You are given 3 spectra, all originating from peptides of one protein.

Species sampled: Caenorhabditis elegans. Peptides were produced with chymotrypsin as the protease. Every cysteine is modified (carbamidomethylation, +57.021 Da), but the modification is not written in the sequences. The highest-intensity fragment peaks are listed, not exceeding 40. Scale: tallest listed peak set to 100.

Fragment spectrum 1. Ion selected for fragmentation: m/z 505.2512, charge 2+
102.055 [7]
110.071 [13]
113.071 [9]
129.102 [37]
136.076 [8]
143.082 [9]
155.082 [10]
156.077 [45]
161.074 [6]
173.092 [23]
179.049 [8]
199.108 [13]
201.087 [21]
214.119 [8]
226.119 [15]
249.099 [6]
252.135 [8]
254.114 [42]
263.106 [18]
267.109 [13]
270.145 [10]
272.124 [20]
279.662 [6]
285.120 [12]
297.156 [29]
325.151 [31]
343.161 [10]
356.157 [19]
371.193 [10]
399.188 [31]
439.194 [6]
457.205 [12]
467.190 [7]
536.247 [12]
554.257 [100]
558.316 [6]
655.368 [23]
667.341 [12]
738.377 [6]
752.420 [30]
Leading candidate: EAAALPTAEH
Confidence: 0.99
Marked peaks:
| m/z | ion |
|---|---|
| 102.055 | a_1 |
| 110.071 | immonium H |
| 143.082 | int(AA) |
| 156.077 | y_1 |
| 173.092 | a_2 |
| 199.108 | int(PT) |
| 201.087 | b_2 |
| 214.119 | int(AAA) |
| 252.135 | int(PTA-H2O) |
| 254.114 | b_3-H2O |
| 267.109 | y_2-H2O |
| 270.145 | int(PTA) |
| 272.124 | b_3 |
| 285.120 | y_2 |
| 325.151 | b_4-H2O |
| 343.161 | b_4 |
| 356.157 | y_3 |
| 399.188 | int(PTAE) |
| 439.194 | y_4-H2O |
| 457.205 | y_4 |
| 536.247 | y_5-H2O |
| 554.257 | y_5 |
| 667.341 | y_6 |
| 738.377 | y_7 |

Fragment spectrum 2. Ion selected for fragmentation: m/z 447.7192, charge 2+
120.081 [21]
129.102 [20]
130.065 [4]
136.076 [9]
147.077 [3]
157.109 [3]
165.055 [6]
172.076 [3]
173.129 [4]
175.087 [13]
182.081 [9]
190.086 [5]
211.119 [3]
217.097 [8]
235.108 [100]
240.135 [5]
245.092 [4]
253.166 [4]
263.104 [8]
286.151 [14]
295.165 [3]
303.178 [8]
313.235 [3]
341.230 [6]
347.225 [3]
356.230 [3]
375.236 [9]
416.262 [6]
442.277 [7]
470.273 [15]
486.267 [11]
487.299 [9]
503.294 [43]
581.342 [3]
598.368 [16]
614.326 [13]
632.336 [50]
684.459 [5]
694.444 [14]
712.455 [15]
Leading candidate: DFESIRQ
Confidence: 0.99
Marked peaks:
| m/z | ion |
|---|---|
| 120.081 | immonium F |
| 147.077 | y_1 |
| 235.108 | a_2 |
| 245.092 | b_2-H2O |
| 263.104 | b_2 |
| 286.151 | y_2-NH3 |
| 303.178 | y_2 |
| 416.262 | y_3 |
| 486.267 | y_4-NH3 |
| 503.294 | y_4 |
| 614.326 | y_5-H2O |
| 632.336 | y_5 |

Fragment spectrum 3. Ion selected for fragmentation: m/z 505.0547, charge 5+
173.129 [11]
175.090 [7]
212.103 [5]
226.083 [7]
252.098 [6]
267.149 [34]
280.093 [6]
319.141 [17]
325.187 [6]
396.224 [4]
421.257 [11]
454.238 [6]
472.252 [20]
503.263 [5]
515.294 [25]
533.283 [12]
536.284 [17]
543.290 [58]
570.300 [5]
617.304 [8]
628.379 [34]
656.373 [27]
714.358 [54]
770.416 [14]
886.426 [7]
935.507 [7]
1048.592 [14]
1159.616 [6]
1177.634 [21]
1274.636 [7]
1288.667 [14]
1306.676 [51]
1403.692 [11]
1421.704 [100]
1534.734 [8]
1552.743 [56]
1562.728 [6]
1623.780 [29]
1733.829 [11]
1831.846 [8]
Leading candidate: TVRDALNQAMDEEIKRDDRVF
Confidence: 0.99
Marked peaks:
| m/z | ion |
|---|---|
| 173.129 | a_2 |
| 421.257 | y_3 |
| 454.238 | b_4-H2O |
| 472.252 | b_4 |
| 515.294 | a_5 |
| 536.284 | y_4 |
| 543.290 | b_5 |
| 628.379 | a_6 |
| 656.373 | b_6 |
| 770.416 | b_7 |
| 935.507 | y_7 |
| 1048.592 | y_8 |
| 1159.616 | y_9-H2O |
| 1177.634 | y_9 |
| 1288.667 | y_10-H2O |
| 1306.676 | y_10 |
| 1403.692 | y_11-H2O |
| 1421.704 | y_11 |
| 1534.734 | y_12-H2O |
| 1552.743 | y_12 |
| 1623.780 | y_13 |
| 1733.829 | y_14-H2O |

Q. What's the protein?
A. Pyruvate dehydrogenase E1 component subunit beta, mitochondrial (pdhb-1, O44451).

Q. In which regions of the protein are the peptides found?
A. TVRDALNQAMDEEIKRDDRVF (26-46), DFESIRQ (267-273), EAAALPTAEH (331-340).

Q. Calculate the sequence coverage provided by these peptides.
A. 11% coverage, from 38 of 352 residues.